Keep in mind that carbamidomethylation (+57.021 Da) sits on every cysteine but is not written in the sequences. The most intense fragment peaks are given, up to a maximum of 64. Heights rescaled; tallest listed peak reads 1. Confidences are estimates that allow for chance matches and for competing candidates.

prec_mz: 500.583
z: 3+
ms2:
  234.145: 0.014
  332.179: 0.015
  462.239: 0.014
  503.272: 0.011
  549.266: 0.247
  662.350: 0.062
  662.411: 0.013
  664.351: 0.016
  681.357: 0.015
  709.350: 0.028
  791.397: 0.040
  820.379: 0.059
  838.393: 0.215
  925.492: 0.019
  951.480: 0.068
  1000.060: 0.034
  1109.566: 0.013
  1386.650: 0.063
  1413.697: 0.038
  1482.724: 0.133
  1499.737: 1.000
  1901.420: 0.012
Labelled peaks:
mz,ion
234.145,y2 +SK
549.266,y4 +WE
662.350,y5 +I
791.397,y6 +E
1386.650,y10
709.350,b5
838.393,b6 +E
951.480,b7 +I
820.379,b6-H2O
681.357,a5
1499.737,prec
Proposed sequence: LEHDK(+86.04)EIWESK, 90%
Mods: hydroxyisobutyrylation on K5 | Elemental formula: C67H102N16O23 | Calculated monoisotopic mass: 1498.7304 Da | Explained intensity: 85% | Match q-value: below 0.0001 | Protein: Golgb1 protein (Golgb1, B2RWW2) | Position in protein: 2245-2255 | Organism: Mus musculus | Neutral mass: 1498.727 Da | Residues the ladder does not order: E2-K5, W8-E9, S10-K11

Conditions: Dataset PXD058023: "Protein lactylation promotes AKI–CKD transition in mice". Sample species: Mus musculus. Digest: trypsin. MS used: timsTOF Pro. Fragment peaks have been charge-reduced to 1+ wherever their charge could be determined.